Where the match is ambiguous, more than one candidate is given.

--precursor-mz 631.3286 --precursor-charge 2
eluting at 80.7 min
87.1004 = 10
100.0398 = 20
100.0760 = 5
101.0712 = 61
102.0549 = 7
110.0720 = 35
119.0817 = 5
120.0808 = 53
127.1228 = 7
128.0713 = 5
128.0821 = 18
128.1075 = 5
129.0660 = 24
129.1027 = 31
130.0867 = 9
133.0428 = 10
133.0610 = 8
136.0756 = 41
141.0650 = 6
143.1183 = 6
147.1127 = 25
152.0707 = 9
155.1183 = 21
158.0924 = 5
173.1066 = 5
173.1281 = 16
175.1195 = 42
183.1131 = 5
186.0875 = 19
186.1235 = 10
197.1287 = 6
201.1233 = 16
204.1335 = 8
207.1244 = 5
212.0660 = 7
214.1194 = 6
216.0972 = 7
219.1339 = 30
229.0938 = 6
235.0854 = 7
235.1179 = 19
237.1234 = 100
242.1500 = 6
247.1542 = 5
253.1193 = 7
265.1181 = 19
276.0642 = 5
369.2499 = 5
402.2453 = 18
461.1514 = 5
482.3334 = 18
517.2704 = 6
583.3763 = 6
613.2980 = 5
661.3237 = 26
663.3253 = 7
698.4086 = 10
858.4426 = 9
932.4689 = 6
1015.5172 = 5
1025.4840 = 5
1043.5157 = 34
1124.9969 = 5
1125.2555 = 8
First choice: [+26.0157]-KITITDC[+57.0215]GQLS
Probability correct: 0.80
Peaks accounted for: {"imm(Q)": 101.0712, "a1": 127.1228, "imm(C(cam))": 133.0428, "b1": 155.1183, "y2-H2O": 201.1233, "y2": 219.1339, "b3": 369.2499, "b4": 482.3334, "b5": 583.3763, "b6": 698.4086, "b7": 858.4426, "b9": 1043.5157}

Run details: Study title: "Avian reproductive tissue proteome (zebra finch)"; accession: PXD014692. Organism(s): Taeniopygia guttata. The sample: run type: fraction series; extract: RIPA buffer protein extract, SDS-PAGE in-gel tryptic digest. The protein sample was treated with trypsin for digestion. Peptides were fragmented with HCD and the spectra were recorded on Q Exactive.